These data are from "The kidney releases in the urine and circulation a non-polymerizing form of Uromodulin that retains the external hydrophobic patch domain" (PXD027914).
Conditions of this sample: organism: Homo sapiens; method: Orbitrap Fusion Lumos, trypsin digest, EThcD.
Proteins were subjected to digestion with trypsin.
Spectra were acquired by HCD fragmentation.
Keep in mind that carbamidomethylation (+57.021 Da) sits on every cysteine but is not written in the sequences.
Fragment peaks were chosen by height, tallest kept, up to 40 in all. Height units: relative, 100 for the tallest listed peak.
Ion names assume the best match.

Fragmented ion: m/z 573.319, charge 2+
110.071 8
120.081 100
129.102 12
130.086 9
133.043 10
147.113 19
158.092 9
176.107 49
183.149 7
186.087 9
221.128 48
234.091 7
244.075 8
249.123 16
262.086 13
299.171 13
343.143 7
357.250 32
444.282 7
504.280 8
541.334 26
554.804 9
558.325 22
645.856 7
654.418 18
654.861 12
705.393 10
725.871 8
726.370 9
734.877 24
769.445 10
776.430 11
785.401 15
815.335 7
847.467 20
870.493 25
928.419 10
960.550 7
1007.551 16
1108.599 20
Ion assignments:
y1 +K: 147.113
y5: 558.325
y6 +F: 705.393
y7 +A: 776.430
y8 +A: 847.467
y9 +L: 960.550
b2 +NA: 186.087
b3 +L: 299.171
y1-H2O: 129.102
y1-NH3: 130.086
a2: 158.092
imm. F: 120.081
Leading candidate: NALAAFPINSK
P(correct): 99%
Elemental formula: C52H84N14O15
Theoretical neutral mass: 1144.6241 Da
Intensity explained: 36%
Cleavages seen: 6 of 10
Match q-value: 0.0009
Order taken from the database: N1-A2, P7-S10